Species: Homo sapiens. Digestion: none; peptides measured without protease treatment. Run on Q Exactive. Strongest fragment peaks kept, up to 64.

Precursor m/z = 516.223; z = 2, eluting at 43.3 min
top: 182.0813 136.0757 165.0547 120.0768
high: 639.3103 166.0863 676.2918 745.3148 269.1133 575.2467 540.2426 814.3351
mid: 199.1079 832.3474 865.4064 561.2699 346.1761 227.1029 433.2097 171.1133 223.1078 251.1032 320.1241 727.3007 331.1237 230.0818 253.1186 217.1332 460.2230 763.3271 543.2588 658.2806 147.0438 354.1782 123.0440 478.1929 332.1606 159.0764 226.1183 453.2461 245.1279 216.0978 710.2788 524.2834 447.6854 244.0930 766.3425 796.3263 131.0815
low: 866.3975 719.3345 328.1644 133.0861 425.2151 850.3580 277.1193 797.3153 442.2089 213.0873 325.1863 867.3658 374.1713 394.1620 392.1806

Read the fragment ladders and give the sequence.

The precursor m/z of 516.223 at charge 2+ translates to a neutral mass of 1030.431 Da.

b-ion ladder, read starting at the N-terminus, from a single proton (1.007):
b2 199.1079: +198.1006 = a gap that may be P + T (this step gives no order)
b3 346.1761: +147.0682 = F
b4 433.2097: +87.0336 = S
b5 561.2699: +128.0602 = Q
b6 676.2918: +115.0219 = D
b7 763.3271: +87.0353 = S
b8 850.3580: +87.0309 = S
The last b ion falls 163.07 short of MH+ minus water, which corresponds to Y

Together the steps give [198.1006]FSQDSSY, with each open stretch written as its mass.

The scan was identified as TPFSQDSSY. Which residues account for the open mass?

The gap of 198.1006 is TP, calculated 198.100.
Calculated mass 1030.424 Da; observed 1030.431 Da.

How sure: 99%
What each peak is:
| m/z | ion |
|---|---|
| 136.0757 | immonium Y |
| 171.1133 | a2 |
| 182.0813 | y1 |
| 199.1079 | b2 |
| 216.0978 | int SQ |
| 217.1332 | int PF-CO |
| 244.0930 | int QD |
| 245.1279 | int PF |
| 251.1032 | y2-H2O |
| 269.1133 | y2 |
| 328.1644 | b3-H2O |
| 331.1237 | int SQD |
| 332.1606 | int PFS |
| 346.1761 | b3 |
| 433.2097 | b4 |
| 460.2230 | int PFSQ |
| 478.1929 | int FSQD |
| 543.2588 | b5-H2O |
| 561.2699 | b5 |
| 575.2467 | int PFSQD |
| 658.2806 | b6-H2O |
| 676.2918 | b6 |
| 745.3148 | b7-H2O |
| 763.3271 | b7 |
| 832.3474 | b8-H2O |
| 850.3580 | b8 |
Probably mixed in: VPQQADPEF (2+), giving y1 166.0863, b3 325.1863, y3 392.1806, b4 453.2461, b5 524.2834, b6 639.3103, b8 865.4064